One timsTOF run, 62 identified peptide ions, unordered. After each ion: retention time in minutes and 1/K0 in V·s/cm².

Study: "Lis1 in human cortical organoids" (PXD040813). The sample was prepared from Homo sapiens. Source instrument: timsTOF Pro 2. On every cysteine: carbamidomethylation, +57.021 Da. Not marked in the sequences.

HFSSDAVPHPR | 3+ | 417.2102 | 14.5 min | 0.731
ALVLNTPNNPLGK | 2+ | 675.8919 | 49.2 min | 0.938
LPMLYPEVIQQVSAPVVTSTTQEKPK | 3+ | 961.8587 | 73.4 min | 1.122
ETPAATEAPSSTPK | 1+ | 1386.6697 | 14.3 min | 1.543
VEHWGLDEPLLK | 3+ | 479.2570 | 53.5 min | 0.737
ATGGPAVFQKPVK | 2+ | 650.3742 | 19.6 min | 0.937
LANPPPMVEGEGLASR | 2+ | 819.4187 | 45.0 min | 1.075
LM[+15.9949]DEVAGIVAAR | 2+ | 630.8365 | 42.8 min | 0.892
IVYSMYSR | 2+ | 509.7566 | 28.2 min | 0.828
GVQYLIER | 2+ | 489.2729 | 33.9 min | 0.782
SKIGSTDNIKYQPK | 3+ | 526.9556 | 13.5 min | 0.827
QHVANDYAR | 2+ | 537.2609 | 4.0 min | 0.858
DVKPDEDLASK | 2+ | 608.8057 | 15.1 min | 0.877
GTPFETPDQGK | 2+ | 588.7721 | 22.3 min | 0.851
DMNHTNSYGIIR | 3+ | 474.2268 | 27.6 min | 0.743
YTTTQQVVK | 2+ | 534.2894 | 11.6 min | 0.827
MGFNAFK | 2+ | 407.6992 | 34.6 min | 0.700
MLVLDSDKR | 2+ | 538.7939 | 21.2 min | 0.861
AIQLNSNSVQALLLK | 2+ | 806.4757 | 66.4 min | 1.084
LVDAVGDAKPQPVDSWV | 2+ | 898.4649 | 58.3 min | 1.088
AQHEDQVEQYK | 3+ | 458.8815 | 7.7 min | 0.742
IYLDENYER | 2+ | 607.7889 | 33.0 min | 0.888
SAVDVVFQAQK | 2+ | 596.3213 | 41.0 min | 0.878
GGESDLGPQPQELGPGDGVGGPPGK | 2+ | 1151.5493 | 44.8 min | 1.161
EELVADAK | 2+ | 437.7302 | 12.7 min | 0.781
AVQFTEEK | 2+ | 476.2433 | 14.0 min | 0.790
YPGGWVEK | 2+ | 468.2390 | 25.9 min | 0.778
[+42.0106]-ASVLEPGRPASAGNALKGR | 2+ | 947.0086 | 64.5 min | 1.096
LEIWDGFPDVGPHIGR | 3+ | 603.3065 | 72.0 min | 0.833
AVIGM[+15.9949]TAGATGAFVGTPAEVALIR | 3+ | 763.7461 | 69.7 min | 0.971
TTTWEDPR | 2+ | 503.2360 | 17.5 min | 0.801
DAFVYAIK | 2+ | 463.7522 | 44.8 min | 0.777
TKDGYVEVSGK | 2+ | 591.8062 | 9.1 min | 0.870
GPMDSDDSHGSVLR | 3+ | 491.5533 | 19.8 min | 0.783
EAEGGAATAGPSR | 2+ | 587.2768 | 5.9 min | 0.834
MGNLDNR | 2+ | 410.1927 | 6.7 min | 0.727
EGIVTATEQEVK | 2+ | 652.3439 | 32.5 min | 0.898
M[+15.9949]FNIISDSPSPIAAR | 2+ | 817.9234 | 56.1 min | 1.011
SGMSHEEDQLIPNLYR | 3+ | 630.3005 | 51.6 min | 0.860
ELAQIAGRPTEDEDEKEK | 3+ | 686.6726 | 18.6 min | 0.905
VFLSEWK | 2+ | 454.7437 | 44.7 min | 0.769
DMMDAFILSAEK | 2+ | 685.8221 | 72.7 min | 0.929
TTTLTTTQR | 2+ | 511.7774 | 8.1 min | 0.818
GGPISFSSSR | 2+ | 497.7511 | 24.1 min | 0.795
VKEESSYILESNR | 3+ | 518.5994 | 22.3 min | 0.790
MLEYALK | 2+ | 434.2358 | 34.5 min | 0.759
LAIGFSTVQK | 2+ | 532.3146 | 43.1 min | 0.829
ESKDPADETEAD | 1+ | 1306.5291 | 8.6 min | 1.508
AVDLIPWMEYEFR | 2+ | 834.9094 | 88.2 min | 1.030
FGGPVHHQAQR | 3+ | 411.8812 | 4.0 min | 0.729
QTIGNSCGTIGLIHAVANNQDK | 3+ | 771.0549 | 47.6 min | 0.996
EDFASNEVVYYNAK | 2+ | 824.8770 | 43.8 min | 1.029
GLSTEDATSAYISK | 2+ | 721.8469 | 35.0 min | 0.957
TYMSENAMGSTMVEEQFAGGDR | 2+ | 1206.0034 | 56.4 min | 1.190
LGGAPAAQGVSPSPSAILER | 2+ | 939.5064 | 51.5 min | 1.112
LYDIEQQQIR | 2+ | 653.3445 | 37.2 min | 0.897
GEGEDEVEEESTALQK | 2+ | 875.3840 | 33.0 min | 1.009
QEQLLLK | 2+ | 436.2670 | 25.7 min | 0.778
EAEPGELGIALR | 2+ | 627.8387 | 48.4 min | 0.899
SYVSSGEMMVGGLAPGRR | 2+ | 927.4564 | 47.1 min | 1.115
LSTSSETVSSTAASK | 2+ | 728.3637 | 14.9 min | 0.937
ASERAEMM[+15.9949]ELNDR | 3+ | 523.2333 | 16.4 min | 0.764